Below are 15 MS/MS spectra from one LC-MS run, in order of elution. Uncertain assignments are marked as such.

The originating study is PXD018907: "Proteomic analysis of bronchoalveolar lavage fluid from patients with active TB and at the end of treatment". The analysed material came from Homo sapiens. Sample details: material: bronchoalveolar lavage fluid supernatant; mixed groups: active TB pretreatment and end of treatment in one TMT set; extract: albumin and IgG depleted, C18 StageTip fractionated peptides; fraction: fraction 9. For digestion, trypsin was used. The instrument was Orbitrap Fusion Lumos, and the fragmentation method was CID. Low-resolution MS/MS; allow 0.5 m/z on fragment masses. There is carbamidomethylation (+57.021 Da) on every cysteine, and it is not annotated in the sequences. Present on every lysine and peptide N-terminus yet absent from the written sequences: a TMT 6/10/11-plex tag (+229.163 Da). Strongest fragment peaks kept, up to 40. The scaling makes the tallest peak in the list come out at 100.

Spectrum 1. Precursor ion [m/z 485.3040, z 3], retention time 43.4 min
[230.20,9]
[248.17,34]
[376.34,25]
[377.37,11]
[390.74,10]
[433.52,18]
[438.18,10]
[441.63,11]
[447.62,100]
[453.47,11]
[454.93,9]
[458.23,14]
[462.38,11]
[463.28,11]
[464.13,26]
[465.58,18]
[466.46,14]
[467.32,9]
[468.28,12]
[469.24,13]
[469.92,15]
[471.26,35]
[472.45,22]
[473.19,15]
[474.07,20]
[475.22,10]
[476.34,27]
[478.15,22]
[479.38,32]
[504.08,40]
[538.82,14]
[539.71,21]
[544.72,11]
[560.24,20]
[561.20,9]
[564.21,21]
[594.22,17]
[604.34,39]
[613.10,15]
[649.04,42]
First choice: RSSLYGIAK isolated at M+1 (prob. 0.60)
What each peak is: 376.34 y1 | 390.74 y5++ | 447.62 y6++ or b6++ | 473.19 b2 | 504.08 b7++ | 560.24 y3 or b3

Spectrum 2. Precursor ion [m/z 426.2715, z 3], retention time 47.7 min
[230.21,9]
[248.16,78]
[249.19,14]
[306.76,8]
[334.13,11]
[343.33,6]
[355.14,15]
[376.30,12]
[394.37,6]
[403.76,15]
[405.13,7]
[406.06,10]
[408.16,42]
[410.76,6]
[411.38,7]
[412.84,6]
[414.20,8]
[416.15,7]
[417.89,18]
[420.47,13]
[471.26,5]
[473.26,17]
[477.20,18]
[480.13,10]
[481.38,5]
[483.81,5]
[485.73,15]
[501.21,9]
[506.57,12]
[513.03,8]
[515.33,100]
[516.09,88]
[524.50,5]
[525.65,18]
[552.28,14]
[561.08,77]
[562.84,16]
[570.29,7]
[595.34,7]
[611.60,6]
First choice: RITEATK (prob. 0.25)
What each peak is: 376.30 y1 | 420.47 precursor-H2O+++ | 477.20 y2 | 481.38 b2-H2O

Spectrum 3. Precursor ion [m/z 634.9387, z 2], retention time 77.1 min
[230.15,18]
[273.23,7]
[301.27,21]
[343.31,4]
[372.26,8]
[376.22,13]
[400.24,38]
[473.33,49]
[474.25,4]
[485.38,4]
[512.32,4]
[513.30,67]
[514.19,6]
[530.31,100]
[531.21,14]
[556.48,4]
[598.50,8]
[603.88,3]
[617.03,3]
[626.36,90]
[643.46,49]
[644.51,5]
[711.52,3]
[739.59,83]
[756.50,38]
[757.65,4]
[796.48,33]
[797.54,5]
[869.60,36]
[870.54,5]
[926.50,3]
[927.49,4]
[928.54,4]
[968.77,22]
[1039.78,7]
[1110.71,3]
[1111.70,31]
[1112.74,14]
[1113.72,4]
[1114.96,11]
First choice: AVLILGPK (prob. 0.99)
PTMs: only the fixed ones
Error: -0.4 ppm
From protein: BPI fold-containing family B member 1 (BPIFB1, Q8TDL5)
What each peak is: 273.23 a1 | 301.27 b1 | 372.26 a2 | 376.22 y1 | 400.24 b2 | 473.33 y2 | 474.25 y2 13C | 485.38 a3 | 512.32 y3-H2O | 513.30 b3 | 514.19 b3 13C | 530.31 y3 | 531.21 y3 13C | 598.50 a4 | 643.46 y4 | 644.51 y4 13C | 711.52 a5 | 739.59 b5 | 756.50 y5 | 757.65 y5 13C | 796.48 b6 | 797.54 b6 13C | 869.60 y6 | 870.54 y6 13C | 968.77 y7

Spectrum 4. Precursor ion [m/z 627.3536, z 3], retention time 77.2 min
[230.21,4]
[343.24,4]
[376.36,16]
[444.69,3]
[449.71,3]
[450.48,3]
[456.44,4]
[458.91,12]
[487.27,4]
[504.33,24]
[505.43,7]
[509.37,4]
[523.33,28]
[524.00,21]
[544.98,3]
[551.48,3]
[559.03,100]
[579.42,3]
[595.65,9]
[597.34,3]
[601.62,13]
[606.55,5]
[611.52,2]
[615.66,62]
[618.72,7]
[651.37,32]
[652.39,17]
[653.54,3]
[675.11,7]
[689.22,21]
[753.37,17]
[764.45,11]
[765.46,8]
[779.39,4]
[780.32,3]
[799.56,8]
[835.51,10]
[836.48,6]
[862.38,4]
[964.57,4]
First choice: LYWSHEALFQK (prob. 0.99)
PTMs: only the fixed ones
Error: -0.4 ppm
From protein: Galectin-3-binding protein (LGALS3BP, Q08380)
What each peak is: 343.24 b1 | 376.36 y1 | 449.71 b5-H2O++ | 458.91 b5++ | 487.27 y2-NH3 | 504.33 y2 | 505.43 y2 13C | 523.33 b6++ | 551.48 y7++ | 559.03 b7++ | 615.66 b8++ | 651.37 y3 | 652.39 y3 13C | 689.22 b9++ | 753.37 b10++ | 764.45 y4 | 779.39 b4 | 835.51 y5 | 836.48 y5 13C | 964.57 y6

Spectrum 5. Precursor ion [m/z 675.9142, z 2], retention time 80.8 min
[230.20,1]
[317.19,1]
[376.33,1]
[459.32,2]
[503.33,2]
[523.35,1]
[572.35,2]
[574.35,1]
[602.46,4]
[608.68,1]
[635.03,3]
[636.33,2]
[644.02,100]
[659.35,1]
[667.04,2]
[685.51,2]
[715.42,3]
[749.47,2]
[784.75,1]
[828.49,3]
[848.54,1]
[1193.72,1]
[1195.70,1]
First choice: SWVLLM[Oxidation]K (prob. 0.90)
PTMs: oxidation on M6
Error: -0.6 ppm
From protein: Alpha-1-antitrypsin (SERPINA1, P01009)
What each peak is: 317.19 b1 | 376.33 y1 | 523.35 y2 | 574.35 a3 | 602.46 b3 | 667.04 precursor-H2O++ | 715.42 b4 | 749.47 y4 | 828.49 b5

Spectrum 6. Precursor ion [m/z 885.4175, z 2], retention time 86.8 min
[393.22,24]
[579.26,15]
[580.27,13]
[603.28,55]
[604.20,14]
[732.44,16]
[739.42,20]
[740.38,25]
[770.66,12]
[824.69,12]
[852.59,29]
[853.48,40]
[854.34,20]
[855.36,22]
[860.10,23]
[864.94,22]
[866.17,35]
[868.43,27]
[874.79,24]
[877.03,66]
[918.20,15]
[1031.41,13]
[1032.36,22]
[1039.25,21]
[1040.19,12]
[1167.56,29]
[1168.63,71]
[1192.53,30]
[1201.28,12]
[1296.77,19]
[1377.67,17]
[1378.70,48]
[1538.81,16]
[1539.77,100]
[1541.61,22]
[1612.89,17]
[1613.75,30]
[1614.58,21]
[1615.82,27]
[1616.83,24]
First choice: YWCLWEGAQN[Deamidated]GR (prob. 0.90) or YWCLWEGAQ[Deamidated]NGR (prob. 0.05)
PTMs: deamidation on N10
Error: +0.6 ppm
From protein: Polymeric immunoglobulin receptor (PIGR, P01833)
What each peak is (top candidate): 393.22 b1 | 579.26 b2 | 603.28 y6 | 604.20 y6 13C | 732.44 y7 | 739.42 b3 | 852.59 b4 | 918.20 y8 | 1031.41 y9 | 1167.56 b6 | 1377.67 y11 | 1538.81 b10

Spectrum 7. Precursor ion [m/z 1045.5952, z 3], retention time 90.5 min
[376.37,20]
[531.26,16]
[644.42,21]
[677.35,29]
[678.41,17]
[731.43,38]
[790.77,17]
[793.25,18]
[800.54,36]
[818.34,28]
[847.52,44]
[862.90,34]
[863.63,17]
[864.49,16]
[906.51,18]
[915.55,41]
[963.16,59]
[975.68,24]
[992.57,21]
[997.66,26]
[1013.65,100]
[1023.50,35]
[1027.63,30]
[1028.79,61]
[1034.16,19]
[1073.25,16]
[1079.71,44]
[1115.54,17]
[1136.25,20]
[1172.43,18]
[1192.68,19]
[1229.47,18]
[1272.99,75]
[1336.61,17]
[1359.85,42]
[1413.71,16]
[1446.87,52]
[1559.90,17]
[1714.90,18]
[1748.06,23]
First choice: VFELMTSLHTKLEGFHTQISK isolated at M+1 (prob. 0.55)
What each peak is: 376.37 y1 | 644.42 b9++ | 731.43 b15+++ | 992.57 y13++ | 1023.50 b14++ | 1336.61 b19++

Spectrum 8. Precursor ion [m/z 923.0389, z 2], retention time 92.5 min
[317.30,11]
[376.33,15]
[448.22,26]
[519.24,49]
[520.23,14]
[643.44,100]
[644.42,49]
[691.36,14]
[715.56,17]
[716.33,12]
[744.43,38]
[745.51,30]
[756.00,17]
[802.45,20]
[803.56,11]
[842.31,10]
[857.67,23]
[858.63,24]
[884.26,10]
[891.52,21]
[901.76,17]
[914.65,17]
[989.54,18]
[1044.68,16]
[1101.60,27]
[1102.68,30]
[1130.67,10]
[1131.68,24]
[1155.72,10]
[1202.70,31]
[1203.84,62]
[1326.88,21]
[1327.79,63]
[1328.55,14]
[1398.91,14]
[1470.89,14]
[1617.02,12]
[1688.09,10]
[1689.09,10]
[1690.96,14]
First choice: SMAPVSWITPGLK (prob. 0.99)
PTMs: only the fixed ones
Error: -0.2 ppm
From protein: Alpha-1B-glycoprotein (A1BG, P04217)
What each peak is: 317.30 b1 | 376.33 y1 | 448.22 b2 | 519.24 b3 | 520.23 b3 13C | 643.44 y4 | 644.42 y4 13C | 715.56 b5 | 744.43 y5 | 756.00 y12-H2O++ | 802.45 b6 | 803.56 b6 13C | 857.67 y6 | 1101.60 b8 | 1130.67 y8 | 1202.70 b9 | 1326.88 y10

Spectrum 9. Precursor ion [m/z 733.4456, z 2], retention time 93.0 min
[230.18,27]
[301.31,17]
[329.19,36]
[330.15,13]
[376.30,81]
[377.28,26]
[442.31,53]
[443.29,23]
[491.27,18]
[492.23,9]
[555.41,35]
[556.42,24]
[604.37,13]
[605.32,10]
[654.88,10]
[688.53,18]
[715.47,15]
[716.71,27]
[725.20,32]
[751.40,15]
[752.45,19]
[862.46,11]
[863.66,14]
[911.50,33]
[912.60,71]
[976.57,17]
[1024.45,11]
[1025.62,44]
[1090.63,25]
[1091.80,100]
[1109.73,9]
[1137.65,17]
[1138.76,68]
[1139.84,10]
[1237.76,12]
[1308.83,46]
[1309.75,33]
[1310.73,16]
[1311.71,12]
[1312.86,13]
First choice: VLICFIDK (prob. 0.99)
PTMs: only the fixed ones
Error: -0.9 ppm
From protein: HLA class II histocompatibility antigen, DR alpha chain (HLA-DRA, P01903)
What each peak is: 301.31 a1 | 329.19 b1 | 376.30 y1 | 377.28 y1 13C | 442.31 b2 | 491.27 y2 | 555.41 b3 | 604.37 y3 | 715.47 b4 | 751.40 y4 | 862.46 b5 | 911.50 y5 | 1024.45 y6 | 1090.63 b7 | 1137.65 y7

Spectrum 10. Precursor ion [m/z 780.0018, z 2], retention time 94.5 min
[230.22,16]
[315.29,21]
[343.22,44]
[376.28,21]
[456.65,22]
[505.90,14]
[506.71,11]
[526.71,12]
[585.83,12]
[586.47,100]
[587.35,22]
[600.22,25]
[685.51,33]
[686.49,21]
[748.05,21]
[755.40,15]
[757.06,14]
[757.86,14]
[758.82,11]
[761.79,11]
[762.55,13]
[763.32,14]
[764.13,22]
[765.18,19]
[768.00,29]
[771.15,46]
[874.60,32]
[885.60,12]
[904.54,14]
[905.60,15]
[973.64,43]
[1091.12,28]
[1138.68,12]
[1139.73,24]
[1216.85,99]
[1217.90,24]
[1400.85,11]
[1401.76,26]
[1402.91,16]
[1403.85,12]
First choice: LPFSTVVPLK (prob. 0.99)
PTMs: only the fixed ones
Error: -0.6 ppm
From protein: Beta-2-glycoprotein 1 (APOH, P02749)
What each peak is: 315.29 a1 | 343.22 b1 | 376.28 y1 | 586.47 y3 | 685.51 y4 | 771.15 precursor-H2O++ | 874.60 b6 | 885.60 y6 | 973.64 b7 | 1216.85 y9 | 1217.90 y9 13C

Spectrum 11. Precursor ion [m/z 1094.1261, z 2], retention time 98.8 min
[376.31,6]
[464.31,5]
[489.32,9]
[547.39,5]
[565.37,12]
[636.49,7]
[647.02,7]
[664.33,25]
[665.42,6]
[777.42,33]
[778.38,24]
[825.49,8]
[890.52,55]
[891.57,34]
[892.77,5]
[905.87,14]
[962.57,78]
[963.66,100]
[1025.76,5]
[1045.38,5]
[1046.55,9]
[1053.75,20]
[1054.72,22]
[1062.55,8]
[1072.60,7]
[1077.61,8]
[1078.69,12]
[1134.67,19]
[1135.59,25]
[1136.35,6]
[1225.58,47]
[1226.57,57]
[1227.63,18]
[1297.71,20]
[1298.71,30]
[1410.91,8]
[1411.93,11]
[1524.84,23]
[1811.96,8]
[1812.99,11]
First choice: AYTVLLYGN[Deamidated]GPGYVLK (prob. 0.99)
PTMs: deamidation on N9
Error: -0.7 ppm
What each peak is: 376.31 y1 | 464.31 b2 | 489.32 y2 | 547.39 b3-H2O | 565.37 b3 | 636.49 a4 | 664.33 b4 | 665.42 b4 13C | 777.42 b5 | 890.52 b6 | 891.57 b6 13C | 962.57 y7 | 1025.76 a7 | 1053.75 b7 | 1077.61 y8 | 1134.67 y9 | 1225.58 b9 | 1297.71 y10 | 1410.91 y11 | 1811.96 b15 | 1812.99 b15 13C

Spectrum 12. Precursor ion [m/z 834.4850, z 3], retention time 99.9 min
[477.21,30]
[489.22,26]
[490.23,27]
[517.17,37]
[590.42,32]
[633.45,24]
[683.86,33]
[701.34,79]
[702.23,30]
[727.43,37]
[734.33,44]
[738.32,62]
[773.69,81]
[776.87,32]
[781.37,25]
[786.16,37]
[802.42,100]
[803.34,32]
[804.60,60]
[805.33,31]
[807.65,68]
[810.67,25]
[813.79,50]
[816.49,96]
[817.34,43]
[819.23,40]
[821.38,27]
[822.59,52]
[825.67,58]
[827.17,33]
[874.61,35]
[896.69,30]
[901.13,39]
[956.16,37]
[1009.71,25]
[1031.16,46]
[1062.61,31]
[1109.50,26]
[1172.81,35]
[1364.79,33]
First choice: APAGSSRGPSPGLRPALPSRLAR isolated at M+1 (prob. 0.60)
What each peak is: 734.33 y22+++ | 901.13 y17++ | 1364.79 b13

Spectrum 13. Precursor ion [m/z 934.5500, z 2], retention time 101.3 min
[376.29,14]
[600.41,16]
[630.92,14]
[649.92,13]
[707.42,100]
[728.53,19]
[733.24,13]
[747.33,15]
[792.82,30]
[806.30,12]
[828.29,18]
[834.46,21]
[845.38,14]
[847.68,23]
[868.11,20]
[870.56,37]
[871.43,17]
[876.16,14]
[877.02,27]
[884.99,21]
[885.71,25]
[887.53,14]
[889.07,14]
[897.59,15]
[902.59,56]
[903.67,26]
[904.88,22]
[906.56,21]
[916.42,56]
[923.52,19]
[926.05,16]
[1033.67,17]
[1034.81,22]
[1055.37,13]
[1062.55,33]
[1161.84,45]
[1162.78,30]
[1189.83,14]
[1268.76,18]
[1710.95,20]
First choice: SGLIFSVEVPFSK (prob. 0.99)
PTMs: only the fixed ones
Error: -0.3 ppm
From protein: Mucin-5AC (MUC5AC, P98088)
What each peak is: 376.29 y1 | 600.41 b4 | 707.42 y4 | 747.33 b5 | 806.30 y5 | 834.46 b6 | 1034.81 y7 | 1062.55 b8 | 1161.84 b9 | 1162.78 b9 13C | 1268.76 y9

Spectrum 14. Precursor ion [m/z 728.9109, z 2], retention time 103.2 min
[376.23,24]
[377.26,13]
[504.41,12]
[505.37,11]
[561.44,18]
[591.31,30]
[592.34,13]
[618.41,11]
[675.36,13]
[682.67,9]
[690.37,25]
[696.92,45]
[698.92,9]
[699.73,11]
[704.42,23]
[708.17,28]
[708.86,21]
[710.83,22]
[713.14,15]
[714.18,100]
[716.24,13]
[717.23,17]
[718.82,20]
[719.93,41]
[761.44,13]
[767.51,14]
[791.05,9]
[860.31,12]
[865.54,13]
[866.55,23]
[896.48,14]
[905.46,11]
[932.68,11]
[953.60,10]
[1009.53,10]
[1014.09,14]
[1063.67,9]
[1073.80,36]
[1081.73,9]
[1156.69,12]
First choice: AFLEAVQFFR (prob. 0.99)
PTMs: only the fixed ones
Error: -0.3 ppm
From protein: Protein Niban 1 (NIBAN1, Q9BZQ8)
What each peak is: 561.44 b3 | 690.37 b4 | 719.93 precursor-H2O++ | 761.44 b5 | 767.51 y6 | 896.48 y7 | 1009.53 y8 | 1156.69 y9

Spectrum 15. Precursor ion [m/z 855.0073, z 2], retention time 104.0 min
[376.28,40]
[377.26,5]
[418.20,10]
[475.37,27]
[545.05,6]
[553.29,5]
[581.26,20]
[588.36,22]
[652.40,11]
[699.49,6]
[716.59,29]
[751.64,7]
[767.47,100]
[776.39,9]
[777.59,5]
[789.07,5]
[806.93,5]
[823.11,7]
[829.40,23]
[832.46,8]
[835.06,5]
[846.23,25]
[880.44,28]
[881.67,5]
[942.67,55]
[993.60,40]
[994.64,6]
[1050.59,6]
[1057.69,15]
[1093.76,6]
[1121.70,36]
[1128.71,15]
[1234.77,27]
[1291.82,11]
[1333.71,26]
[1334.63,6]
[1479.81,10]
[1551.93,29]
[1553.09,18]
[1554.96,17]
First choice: GMYADLLQLVK (prob. 0.99)
PTMs: only the fixed ones
Error: +0.1 ppm
From protein: BPI fold-containing family B member 1 (BPIFB1, Q8TDL5)
What each peak is: 376.28 y1 | 377.26 y1 13C | 418.20 b2 | 475.37 y2 | 553.29 a3 | 581.26 b3 | 588.36 y3 | 652.40 b4 | 699.49 y4-NH3 | 716.59 y4 | 767.47 b5 | 829.40 y5 | 846.23 precursor-H2O++ | 880.44 b6 | 942.67 y6 | 993.60 b7 | 994.64 b7 13C | 1057.69 y7 | 1121.70 b8 | 1128.71 y8 | 1234.77 b9 | 1291.82 y9 | 1333.71 b10 | 1334.63 b10 13C